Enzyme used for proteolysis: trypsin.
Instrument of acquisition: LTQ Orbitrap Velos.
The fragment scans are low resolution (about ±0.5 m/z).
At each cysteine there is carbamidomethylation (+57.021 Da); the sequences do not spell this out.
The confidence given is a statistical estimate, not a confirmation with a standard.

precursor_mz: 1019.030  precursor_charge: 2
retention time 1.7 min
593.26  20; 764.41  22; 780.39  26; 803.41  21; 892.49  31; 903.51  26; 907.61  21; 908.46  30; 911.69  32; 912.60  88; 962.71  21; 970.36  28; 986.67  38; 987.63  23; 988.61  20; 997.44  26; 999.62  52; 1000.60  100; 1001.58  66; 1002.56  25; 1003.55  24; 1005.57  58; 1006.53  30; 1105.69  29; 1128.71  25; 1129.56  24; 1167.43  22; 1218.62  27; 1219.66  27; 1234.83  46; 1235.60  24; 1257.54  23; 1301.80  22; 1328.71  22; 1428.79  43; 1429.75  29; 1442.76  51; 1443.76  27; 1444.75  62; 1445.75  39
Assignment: no reliable match